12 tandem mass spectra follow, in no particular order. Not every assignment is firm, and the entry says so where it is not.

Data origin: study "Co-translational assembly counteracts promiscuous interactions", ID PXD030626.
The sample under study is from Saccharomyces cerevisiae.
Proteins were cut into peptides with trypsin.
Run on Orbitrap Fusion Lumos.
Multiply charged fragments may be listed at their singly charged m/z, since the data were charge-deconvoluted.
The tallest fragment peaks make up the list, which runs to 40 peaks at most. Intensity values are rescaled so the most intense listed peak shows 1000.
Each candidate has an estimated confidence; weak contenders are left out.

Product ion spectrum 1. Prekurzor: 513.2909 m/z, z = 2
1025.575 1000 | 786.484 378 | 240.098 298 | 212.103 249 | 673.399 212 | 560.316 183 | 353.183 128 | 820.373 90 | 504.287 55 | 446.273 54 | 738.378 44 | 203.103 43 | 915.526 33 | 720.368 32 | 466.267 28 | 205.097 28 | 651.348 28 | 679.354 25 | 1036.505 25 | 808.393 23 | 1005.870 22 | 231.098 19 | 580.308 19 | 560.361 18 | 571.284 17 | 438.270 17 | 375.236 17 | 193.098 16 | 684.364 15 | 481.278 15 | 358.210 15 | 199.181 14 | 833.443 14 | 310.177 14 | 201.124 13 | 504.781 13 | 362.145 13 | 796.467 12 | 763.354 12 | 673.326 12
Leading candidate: QE[Dehydrated]LINASIR
Confidence in the match: 0.80
Assigned peaks: 201.124 = internal-SI, 212.103 = a2, 240.098 = b2, 353.183 = b3, 358.210 = y3-NH3, 375.236 = y3, 438.270 = a4, 446.273 = y4, 466.267 = b4, 504.287 = prec-H2O 2+, 504.781 = prec-NH3 2+, 560.316 = y5, 580.308 = b5, 651.348 = b6, 673.399 = y6, 720.368 = b7-H2O, 738.378 = b7, 786.484 = y7, 1025.575 = prec

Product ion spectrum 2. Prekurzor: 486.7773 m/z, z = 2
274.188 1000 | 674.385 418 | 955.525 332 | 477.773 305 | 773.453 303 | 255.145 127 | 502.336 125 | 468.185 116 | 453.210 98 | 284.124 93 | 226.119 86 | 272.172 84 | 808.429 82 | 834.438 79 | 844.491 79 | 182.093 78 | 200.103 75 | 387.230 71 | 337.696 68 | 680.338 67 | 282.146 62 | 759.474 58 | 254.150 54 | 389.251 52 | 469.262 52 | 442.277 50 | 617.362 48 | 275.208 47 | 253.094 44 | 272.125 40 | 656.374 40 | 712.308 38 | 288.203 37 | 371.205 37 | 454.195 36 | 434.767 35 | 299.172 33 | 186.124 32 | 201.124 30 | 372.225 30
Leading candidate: QAVGDLNKK
Confidence in the match: 0.99
Assigned peaks: 182.093 = b2-H2O, 200.103 = b2, 272.125 = internal-VGD, 275.208 = y2, 282.146 = b3-NH3, 299.172 = b3, 337.696 = y6 2+, 372.225 = y3-NH3, 387.230 = y7 2+, 389.251 = y3, 453.210 = b5-H2O, 454.195 = b5-NH3, 477.773 = prec-H2O 2+, 502.336 = y4, 617.362 = y5, 656.374 = y6-H2O, 674.385 = y6, 680.338 = b7-H2O, 773.453 = y7, 808.429 = b8-H2O, 844.491 = y8

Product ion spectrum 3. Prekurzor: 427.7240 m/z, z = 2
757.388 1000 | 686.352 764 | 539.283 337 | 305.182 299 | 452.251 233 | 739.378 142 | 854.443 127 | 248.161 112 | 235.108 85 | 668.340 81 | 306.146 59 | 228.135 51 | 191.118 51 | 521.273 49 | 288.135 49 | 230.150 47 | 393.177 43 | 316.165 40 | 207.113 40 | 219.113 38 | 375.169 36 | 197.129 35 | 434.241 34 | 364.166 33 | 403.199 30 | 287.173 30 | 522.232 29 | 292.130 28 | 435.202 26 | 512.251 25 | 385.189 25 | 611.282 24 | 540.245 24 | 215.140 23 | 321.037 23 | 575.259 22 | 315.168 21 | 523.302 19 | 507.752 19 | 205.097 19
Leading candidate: PAFSFGTK
Confidence in the match: 0.99
Assigned peaks: 191.118 = internal-AF-CO, 205.097 = internal-FG, 207.113 = internal-FS-CO, 219.113 = internal-AF, 230.150 = y2-H2O, 235.108 = internal-FS, 248.161 = y2, 287.173 = y3-H2O, 288.135 = internal-AFS-H2O, 292.130 = internal-SFG, 305.182 = y3, 306.146 = internal-AFS, 316.165 = b3, 385.189 = b4-H2O, 393.177 = internal-SFGT, 403.199 = b4, 434.241 = y4-H2O, 452.251 = y4, 521.273 = y5-H2O, 539.283 = y5, 668.340 = y6-H2O, 686.352 = y6, 739.378 = y7-H2O, 757.388 = y7, 854.443 = prec

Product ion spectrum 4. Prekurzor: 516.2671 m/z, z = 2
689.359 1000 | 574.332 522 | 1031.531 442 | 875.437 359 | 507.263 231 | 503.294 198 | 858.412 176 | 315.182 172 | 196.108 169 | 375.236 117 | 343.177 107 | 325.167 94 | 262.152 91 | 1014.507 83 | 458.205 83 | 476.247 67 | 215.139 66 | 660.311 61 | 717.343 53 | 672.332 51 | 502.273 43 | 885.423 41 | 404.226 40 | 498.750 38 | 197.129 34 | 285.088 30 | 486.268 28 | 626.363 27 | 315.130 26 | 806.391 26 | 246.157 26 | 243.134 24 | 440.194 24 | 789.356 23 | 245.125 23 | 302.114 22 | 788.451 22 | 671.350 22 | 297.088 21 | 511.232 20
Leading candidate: [Formyl]-KWDAQLSR
Confidence in the match: 0.85
Assigned peaks: 245.125 = y2-NH3, 262.152 = y2, 302.114 = internal-WD, 315.130 = internal-DAQ, 315.182 = a2, 325.167 = b2-H2O, 343.177 = b2, 375.236 = y3, 440.194 = b3-H2O, 458.205 = b3, 486.268 = y4-NH3, 503.294 = y4, 507.263 = prec-H2O 2+, 511.232 = b4-H2O, 574.332 = y5, 671.350 = y6-H2O, 672.332 = y6-NH3, 689.359 = y6, 858.412 = y7-NH3, 875.437 = y7, 1031.531 = prec

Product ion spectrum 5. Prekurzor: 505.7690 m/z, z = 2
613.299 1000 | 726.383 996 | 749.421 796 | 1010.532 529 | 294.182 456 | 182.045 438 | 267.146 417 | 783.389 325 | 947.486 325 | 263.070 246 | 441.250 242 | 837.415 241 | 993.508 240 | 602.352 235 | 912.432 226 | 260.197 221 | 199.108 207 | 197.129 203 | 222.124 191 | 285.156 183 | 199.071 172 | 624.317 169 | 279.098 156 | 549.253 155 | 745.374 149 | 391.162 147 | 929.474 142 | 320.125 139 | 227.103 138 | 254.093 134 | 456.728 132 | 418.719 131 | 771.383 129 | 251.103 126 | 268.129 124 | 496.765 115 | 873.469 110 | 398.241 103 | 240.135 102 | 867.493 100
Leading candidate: [Formyl]-KQIGDFFK
Confidence in the match: 0.45
Not ruled out: K[Formyl]QIGDFFK (0.40)
The site of the modification is ambiguous.
Assigned peaks, assuming the first: 267.146 = b2-H2O, 268.129 = b2-NH3, 285.156 = b2, 294.182 = y2, 320.125 = internal-GDF, 398.241 = b3, 418.719 = y7-H2O 2+, 441.250 = y3, 496.765 = prec-H2O 2+, 613.299 = y5, 726.383 = y6, 837.415 = y7-NH3, 1010.532 = prec

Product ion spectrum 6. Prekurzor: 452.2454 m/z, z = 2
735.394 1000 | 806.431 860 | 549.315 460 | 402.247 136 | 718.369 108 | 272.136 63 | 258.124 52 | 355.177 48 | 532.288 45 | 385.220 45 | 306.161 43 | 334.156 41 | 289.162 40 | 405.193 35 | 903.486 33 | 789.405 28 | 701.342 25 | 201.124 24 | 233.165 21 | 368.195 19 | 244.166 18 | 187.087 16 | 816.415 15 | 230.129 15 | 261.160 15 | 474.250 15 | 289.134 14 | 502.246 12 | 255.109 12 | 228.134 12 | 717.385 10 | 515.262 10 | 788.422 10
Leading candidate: PAWFLNR
Confidence in the match: 0.99
Assigned peaks: 228.134 = internal-LN, 230.129 = internal-AW-CO, 233.165 = internal-FL-CO, 258.124 = internal-AW, 261.160 = internal-FL, 272.136 = y2-NH3, 289.162 = y2, 306.161 = internal-WF-CO, 334.156 = internal-WF, 355.177 = b3, 385.220 = y3-NH3, 402.247 = y3, 405.193 = internal-AWF, 474.250 = a4, 502.246 = b4, 532.288 = y4-NH3, 549.315 = y4, 718.369 = y5-NH3, 735.394 = y5, 789.405 = y6-NH3, 806.431 = y6, 903.486 = prec

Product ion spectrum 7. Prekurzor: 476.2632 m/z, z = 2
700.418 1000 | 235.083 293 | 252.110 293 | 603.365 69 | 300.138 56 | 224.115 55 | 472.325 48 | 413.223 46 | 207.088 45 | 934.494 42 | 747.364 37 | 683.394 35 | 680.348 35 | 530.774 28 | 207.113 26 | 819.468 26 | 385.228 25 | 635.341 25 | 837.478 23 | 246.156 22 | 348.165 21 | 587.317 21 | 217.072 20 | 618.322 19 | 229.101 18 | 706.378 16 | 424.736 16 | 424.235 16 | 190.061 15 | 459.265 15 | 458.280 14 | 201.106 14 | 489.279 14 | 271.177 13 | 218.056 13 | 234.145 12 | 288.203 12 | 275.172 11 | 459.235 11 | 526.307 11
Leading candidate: NHPMAIIR
Confidence in the match: 0.99
Assigned peaks: 201.106 = internal-PM-CO, 224.115 = a2, 229.101 = internal-PM, 235.083 = b2-NH3, 252.110 = b2, 271.177 = y2-NH3, 288.203 = y2, 300.138 = internal-PMA, 413.223 = internal-PMAI, 472.325 = y4, 526.307 = internal-PMAII, 603.365 = y5, 683.394 = y6-NH3, 700.418 = y6, 837.478 = y7

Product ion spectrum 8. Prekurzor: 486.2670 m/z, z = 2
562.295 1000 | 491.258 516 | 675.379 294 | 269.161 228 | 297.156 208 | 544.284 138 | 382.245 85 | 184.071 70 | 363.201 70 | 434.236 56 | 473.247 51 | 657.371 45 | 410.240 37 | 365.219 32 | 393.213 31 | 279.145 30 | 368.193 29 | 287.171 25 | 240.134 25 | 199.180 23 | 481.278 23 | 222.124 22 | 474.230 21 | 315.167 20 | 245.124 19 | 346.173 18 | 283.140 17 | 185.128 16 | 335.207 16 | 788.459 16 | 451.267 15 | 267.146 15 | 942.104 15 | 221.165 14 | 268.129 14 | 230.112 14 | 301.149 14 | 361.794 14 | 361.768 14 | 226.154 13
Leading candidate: GS[Dehydrated]GLIAGATSR
Confidence in the match: 0.85
Assigned peaks: 184.071 = b3, 185.128 = internal-IA, 222.124 = internal-S[Dehydrated]GL-H2O, 230.112 = internal-GAT, 240.134 = internal-S[Dehydrated]GL, 245.124 = y2-NH3, 269.161 = a4, 279.145 = b4-H2O, 297.156 = b4, 301.149 = internal-AGAT, 346.173 = y3-NH3, 363.201 = y3, 382.245 = a5, 410.240 = b5, 434.236 = y4, 473.247 = y5-H2O, 474.230 = y5-NH3, 481.278 = b6, 491.258 = y5, 544.284 = y6-H2O, 562.295 = y6, 657.371 = y7-H2O, 675.379 = y7, 788.459 = y8

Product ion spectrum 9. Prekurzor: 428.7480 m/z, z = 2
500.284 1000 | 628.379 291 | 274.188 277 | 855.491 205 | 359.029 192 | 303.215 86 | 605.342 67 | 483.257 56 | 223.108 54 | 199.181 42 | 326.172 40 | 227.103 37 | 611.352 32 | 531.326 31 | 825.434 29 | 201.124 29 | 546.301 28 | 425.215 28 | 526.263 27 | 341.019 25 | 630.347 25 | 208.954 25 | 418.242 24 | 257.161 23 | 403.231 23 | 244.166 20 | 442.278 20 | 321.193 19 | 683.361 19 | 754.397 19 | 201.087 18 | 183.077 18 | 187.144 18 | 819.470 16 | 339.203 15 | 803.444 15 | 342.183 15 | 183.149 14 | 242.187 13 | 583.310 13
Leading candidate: [Formyl]-SLKPEVR
Confidence in the match: 0.85
Assigned peaks: 201.124 = a2, 227.103 = internal-PE, 242.187 = internal-LK, 257.161 = y2-NH3, 274.188 = y2, 326.172 = internal-PEV, 339.203 = b3-H2O, 403.231 = y3, 483.257 = y4-NH3, 500.284 = y4, 583.310 = b5, 611.352 = y5-NH3, 628.379 = y5

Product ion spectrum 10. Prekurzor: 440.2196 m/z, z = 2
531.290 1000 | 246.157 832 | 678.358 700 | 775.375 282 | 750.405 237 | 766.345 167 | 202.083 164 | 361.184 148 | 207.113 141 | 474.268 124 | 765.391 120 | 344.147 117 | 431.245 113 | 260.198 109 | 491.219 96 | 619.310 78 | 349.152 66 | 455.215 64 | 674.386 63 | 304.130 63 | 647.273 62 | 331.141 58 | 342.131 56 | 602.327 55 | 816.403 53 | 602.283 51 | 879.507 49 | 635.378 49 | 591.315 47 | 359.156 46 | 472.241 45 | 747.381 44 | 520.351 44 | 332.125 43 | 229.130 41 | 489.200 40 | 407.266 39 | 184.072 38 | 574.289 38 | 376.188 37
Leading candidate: NSFGLDAR
Confidence in the match: 0.99
Assigned peaks: 184.072 = b2-H2O, 202.083 = b2, 229.130 = y2-NH3, 246.157 = y2, 331.141 = b3-H2O, 332.125 = b3-NH3, 349.152 = b3, 361.184 = y3, 474.268 = y4, 531.290 = y5, 678.358 = y6, 747.381 = y7-H2O, 765.391 = y7

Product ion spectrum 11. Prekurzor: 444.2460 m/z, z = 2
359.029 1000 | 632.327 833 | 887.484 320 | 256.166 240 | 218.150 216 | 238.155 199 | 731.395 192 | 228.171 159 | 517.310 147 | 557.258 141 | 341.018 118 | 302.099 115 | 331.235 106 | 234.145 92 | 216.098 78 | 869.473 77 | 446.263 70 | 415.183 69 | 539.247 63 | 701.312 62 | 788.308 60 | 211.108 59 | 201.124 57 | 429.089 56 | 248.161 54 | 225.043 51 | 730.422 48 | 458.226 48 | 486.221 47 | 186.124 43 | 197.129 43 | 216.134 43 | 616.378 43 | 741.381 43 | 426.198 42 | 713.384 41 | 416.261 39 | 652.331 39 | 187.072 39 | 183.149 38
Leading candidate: [Formyl]-KVGEDIAK
Confidence in the match: 0.85
Assigned peaks: 187.072 = internal-GE, 201.124 = y2-NH3, 218.150 = y2, 228.171 = a2, 238.155 = b2-H2O, 256.166 = b2, 302.099 = internal-GED, 331.235 = y3, 415.183 = internal-GEDI, 446.263 = y4, 539.247 = b5-H2O, 557.258 = b5, 632.327 = y6, 652.331 = b6-H2O, 713.384 = y7-H2O, 731.395 = y7, 741.381 = b7, 887.484 = prec

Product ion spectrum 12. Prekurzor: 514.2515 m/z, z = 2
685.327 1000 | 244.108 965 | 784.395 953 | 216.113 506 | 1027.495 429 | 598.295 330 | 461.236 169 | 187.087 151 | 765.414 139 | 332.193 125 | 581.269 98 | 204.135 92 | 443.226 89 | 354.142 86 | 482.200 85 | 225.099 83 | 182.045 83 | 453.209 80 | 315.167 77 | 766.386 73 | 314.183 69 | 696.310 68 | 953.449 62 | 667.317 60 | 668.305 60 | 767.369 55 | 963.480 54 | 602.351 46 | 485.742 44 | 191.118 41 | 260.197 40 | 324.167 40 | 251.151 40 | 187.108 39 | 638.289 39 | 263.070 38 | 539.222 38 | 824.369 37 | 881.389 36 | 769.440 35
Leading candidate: GWVSHEQGK
Confidence in the match: 0.99
Assigned peaks: 187.108 = y2-NH3, 204.135 = y2, 216.113 = a2, 225.099 = internal-SH, 244.108 = b2, 314.183 = y3-H2O, 315.167 = y3-NH3, 324.167 = internal-VSH, 332.193 = y3, 354.142 = internal-SHE, 443.226 = y4-H2O, 453.209 = internal-VSHE, 461.236 = y4, 482.200 = internal-SHEQ, 485.742 = y8 2+, 581.269 = y5-NH3, 598.295 = y5, 667.317 = y6-H2O, 668.305 = y6-NH3, 685.327 = y6, 696.310 = b6, 766.386 = y7-H2O, 767.369 = y7-NH3, 784.395 = y7, 824.369 = b7, 881.389 = b8, 953.449 = y8-NH3, 1027.495 = prec